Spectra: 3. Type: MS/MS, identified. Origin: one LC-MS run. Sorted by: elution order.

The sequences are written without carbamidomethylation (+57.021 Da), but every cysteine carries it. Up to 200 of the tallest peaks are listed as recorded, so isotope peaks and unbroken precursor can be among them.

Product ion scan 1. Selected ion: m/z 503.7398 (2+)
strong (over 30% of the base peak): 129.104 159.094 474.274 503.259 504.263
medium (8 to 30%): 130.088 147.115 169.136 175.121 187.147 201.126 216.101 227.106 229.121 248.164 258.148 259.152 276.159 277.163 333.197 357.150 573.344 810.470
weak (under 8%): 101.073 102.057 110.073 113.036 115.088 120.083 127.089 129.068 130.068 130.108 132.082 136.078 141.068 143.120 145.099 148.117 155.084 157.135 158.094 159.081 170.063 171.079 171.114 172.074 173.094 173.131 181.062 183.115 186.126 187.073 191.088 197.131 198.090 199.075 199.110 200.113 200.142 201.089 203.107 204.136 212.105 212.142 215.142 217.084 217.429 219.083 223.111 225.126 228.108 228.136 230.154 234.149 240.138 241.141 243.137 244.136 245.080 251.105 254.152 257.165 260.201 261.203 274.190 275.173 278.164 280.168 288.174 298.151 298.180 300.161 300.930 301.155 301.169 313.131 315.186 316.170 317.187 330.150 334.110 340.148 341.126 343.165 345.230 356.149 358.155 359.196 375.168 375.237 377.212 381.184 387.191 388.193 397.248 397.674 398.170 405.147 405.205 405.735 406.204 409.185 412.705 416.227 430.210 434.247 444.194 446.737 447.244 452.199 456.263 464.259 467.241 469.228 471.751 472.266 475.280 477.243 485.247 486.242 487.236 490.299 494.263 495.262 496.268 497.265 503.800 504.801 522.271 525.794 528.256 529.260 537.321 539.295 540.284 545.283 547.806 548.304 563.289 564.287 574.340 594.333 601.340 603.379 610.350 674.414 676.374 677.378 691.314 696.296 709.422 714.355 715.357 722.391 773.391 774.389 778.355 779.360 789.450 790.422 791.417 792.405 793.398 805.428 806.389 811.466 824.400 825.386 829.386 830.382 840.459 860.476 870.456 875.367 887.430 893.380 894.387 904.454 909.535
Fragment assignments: immonium F 120.083 | y1-H2O 129.104 | y1-NH3 130.088 | y1-H2O 13C 130.108 | immonium Y 136.078 | y1 147.115 | y1 13C 148.117 | a2 201.126 | b2 229.121 | y2 234.149 | y3-CH4SO 317.187 | y3 381.184 | y4-CH4SO 464.259 | y4 528.256 | y4 13C 529.260 | y6-CH4SO 714.355 | y6-CH4SO 13C 715.357 | y6 778.355 | y6 13C 779.360 | y7-CH4SO 829.386 | y7-H2O 875.367 | y7 893.380 | y7 13C 894.387
What it could be:
* IDSYFM[+15.9949]SK - 0.90
Bonds covered: 6 of 7; Protein match: Protein DltD (dltD, A0A291KH91); Residues: 401-408; Organism: Brochothrix thermosphacta

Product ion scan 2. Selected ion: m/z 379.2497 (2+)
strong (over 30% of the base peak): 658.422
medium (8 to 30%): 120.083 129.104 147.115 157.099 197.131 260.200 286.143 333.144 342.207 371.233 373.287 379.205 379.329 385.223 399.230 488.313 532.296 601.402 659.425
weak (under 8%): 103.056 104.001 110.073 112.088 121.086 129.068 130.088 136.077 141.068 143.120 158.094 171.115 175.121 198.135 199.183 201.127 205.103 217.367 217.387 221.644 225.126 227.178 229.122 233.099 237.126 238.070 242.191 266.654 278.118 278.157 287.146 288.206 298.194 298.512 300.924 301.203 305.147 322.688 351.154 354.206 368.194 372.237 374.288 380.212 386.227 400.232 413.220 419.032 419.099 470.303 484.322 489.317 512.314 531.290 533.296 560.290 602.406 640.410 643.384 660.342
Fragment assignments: a2 129.104 | y1-NH3 130.088 | internal-GL-CO 143.120 | y1 147.115 | b2 157.099 | internal-GL 171.115 | internal-LI-CO 199.183 | internal-LD-CO 201.127 | internal-LI 227.178 | internal-LD 229.122 | a3 242.191 | y2 260.200 | internal-GLD 286.143 | internal-GLD 13C 287.146 | y5++ 301.203 | internal-LDL 342.207 | y3 373.287 | y3 13C 374.288 | internal-GLDL 399.230 | internal-GLDL 13C 400.232 | y4-H2O 470.303 | y4 488.313 | y4 13C 489.317 | y5 601.402 | y5 13C 602.406 | y6-H2O 640.410 | y6 658.422 | y6 13C 659.425
What it could be:
* VGLDLIK - 0.99
Bonds covered: 6 of 6

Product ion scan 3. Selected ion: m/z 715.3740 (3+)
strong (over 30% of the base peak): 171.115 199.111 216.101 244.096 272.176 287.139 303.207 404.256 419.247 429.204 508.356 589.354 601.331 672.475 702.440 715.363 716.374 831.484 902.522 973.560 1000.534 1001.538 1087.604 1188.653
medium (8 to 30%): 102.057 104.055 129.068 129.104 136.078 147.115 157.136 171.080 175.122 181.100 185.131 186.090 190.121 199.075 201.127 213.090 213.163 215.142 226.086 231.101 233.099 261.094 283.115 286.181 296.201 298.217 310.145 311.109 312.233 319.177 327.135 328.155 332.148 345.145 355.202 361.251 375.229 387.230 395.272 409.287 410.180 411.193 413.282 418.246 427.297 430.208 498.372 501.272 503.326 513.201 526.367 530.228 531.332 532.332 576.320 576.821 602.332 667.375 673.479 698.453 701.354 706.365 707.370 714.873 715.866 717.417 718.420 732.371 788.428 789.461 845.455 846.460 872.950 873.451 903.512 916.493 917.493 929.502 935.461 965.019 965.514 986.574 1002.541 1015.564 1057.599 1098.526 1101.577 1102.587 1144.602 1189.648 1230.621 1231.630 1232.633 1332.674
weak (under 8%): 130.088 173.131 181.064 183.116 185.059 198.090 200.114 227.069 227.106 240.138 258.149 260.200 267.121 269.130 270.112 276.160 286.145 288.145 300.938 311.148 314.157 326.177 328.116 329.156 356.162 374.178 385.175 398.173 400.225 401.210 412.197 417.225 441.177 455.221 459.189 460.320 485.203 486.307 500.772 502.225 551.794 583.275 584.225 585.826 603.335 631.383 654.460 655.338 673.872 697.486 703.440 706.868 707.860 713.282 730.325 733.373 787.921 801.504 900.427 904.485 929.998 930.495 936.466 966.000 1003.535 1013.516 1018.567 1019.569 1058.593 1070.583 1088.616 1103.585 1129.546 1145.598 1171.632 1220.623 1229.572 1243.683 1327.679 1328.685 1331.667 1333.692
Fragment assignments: immonium E 102.057 | immonium M 104.055 | y1-H2O 129.104 | y1-NH3 130.088 | y1 147.115 | b2-H2O 198.090 | b2-NH3 199.075 | b2 216.101 | y2-H2O 258.149 | b3-H2O 269.130 | b3-NH3 270.112 | y2 276.160 | b3 287.139 | b3 13C 288.145 | y3 375.229 | b4 400.225 | y5 601.331 | y5 13C 602.332 | y5 13C2 603.335 | y6 732.371 | y6 13C 733.373 | y7 845.455 | y7 13C 846.460 | y15++ 872.950 | y15++ 13C 873.451 | y8 916.493 | y8 13C 917.493 | y17++ 965.019 | y17++ 13C 965.514 | y18-NH3++ 1013.516 | y9 1015.564 | b10 1129.546 | y10 1144.602 | y10 13C 1145.598 | y11 1243.683
What it could be:
* TNAIEDEKVEVALMPEVEK - 0.90
Bonds covered: 13 of 18

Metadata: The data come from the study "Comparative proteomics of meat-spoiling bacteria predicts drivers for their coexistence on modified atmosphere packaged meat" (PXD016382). Sample conditions: material: bacterial cells; medium: meat simulation medium; time: exponential growth phase. The digesting enzyme was trypsin. Tandem mass spectra were obtained on Q Exactive HF-X by means of HCD fragmentation.